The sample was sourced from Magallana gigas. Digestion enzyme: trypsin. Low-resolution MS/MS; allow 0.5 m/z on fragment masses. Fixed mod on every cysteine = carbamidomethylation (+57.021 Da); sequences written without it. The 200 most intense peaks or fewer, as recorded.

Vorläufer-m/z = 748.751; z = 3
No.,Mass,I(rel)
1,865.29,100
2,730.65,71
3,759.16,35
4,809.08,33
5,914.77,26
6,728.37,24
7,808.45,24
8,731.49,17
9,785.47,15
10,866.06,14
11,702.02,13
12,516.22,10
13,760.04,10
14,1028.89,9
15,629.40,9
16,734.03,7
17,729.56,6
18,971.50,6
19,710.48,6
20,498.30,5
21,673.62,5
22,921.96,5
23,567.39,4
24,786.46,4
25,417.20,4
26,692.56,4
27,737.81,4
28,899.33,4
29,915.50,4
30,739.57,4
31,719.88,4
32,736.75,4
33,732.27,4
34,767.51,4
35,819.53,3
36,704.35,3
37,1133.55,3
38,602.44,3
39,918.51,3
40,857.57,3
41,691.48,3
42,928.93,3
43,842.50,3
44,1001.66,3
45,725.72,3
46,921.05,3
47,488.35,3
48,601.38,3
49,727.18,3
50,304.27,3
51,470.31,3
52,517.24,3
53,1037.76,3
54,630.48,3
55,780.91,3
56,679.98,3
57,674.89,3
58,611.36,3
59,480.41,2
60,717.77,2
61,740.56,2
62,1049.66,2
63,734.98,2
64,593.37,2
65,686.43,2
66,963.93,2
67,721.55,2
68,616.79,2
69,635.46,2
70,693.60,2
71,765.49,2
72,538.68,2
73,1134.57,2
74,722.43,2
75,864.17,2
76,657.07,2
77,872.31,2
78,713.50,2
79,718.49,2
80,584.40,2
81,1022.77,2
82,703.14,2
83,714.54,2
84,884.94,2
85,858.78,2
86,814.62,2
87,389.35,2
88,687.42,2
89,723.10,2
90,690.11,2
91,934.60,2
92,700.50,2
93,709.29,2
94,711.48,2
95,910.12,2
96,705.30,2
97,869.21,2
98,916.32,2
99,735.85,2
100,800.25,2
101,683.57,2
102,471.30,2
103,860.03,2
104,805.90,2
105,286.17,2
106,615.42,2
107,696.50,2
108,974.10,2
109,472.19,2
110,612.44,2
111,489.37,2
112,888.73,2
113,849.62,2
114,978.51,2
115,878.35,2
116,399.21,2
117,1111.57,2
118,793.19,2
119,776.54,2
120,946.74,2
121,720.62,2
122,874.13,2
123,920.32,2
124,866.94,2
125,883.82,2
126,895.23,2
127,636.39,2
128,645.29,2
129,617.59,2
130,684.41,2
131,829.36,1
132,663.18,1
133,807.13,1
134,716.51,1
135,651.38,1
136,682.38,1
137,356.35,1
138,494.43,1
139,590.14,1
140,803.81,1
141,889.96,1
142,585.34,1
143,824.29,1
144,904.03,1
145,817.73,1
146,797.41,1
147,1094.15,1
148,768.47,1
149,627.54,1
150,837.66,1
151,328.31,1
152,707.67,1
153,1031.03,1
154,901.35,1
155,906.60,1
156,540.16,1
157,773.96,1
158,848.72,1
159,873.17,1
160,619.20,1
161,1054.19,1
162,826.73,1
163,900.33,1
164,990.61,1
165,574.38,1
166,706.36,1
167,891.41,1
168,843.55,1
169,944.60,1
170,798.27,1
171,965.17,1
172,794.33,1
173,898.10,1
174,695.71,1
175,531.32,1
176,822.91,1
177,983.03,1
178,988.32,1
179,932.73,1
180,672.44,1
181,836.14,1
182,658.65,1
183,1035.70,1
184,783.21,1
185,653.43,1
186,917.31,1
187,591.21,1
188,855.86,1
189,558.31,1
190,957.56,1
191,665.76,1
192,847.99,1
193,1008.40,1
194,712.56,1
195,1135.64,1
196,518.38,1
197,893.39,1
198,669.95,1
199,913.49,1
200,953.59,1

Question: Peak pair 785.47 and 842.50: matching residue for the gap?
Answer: The match is glycine (G): gap 57.03, residue mass 57.02.

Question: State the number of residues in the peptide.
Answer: Residue count: 23.

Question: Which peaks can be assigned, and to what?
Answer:
601.38  y5
819.53  y7 +AF
918.51  y8 +V
1133.55  y11 +GSA
567.39  y11^2
702.02  y14^2 +GLV
730.65  y15^2 +G
759.16  y16^2 +G
808.45  y17^2 +V
865.29  y18^2 +I
914.77  y19^2 +V
1028.89  y21^2 +DL
417.20  b4
516.22  b5 +V
629.40  b6 +I
728.37  b7 +V
785.47  b8 +G
842.50  b9 +G
611.36  b6-H2O
517.24  b5+i
630.48  b6+i
729.56  b7+i
786.46  b8+i
843.55  b9+i
1134.57  y11+i

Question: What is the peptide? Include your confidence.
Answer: {"STDLVIVGGGLVGSAVAFFVAHK": "firm, 99%"}

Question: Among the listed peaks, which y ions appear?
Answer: y5, y7, y8, y11, y14, y15, y16, y17, y18, y19 and y21.

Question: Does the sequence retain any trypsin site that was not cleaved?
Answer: Missed cleavages: none.